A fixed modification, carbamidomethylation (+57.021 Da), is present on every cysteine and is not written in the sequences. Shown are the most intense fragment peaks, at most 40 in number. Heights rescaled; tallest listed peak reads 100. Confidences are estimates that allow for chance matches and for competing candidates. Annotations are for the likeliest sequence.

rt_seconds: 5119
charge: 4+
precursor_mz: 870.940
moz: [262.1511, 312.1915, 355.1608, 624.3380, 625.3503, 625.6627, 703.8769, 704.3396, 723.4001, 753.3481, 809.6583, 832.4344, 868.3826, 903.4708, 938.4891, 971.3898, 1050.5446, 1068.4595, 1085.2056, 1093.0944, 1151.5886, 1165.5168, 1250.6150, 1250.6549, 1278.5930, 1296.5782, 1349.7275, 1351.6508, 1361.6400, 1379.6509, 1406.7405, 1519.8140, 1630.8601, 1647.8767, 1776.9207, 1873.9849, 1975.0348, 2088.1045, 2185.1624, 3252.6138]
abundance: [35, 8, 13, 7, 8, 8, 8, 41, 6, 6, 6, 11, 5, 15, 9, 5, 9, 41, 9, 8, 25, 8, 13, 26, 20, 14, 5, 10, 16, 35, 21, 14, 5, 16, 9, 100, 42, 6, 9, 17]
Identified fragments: 262.1511 y2 +SR | 704.3396 y6 | 832.4344 y7 +K | 903.4708 y8 +A | 1050.5446 y9 +F | 1151.5886 y10 +T | 1250.6549 y11 +V | 1349.7275 y12 +V | 1406.7405 y13 +G | 703.8769 y13 2+ | 1519.8140 y14 +L | 1647.8767 y15 +Q | 1776.9207 y16 +E | 1873.9849 y17 +P | 1975.0348 y18 +T | 2088.1045 y19 +L | 2185.1624 y20 +P | 1093.0944 y20 2+ | 3252.6138 y29 | 1296.5782 b11 | 1630.8601 y15-NH3 | 312.1915 int PLT | 355.1608 int PEQ | 624.3380 int PEQLGV
Interpretation: DLPPN[Deamidated]EWKDEAPLTPEQLGVVTFAKPVMDSR
Estimated probability: 80%
Precursor neutral mass: 3479.731 Da

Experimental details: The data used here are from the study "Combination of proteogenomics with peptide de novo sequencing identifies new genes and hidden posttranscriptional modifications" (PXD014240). In terms of species, the sample is from Sordaria macrospora. The sample: strain: R19027 (wild type); genotype: wild type; genome: PRJNA391581; material: mycelium; time: 7 days; medium: BMM liquid medium; method: trypsin digestion, pH 8. Proteolytic enzyme: trypsin.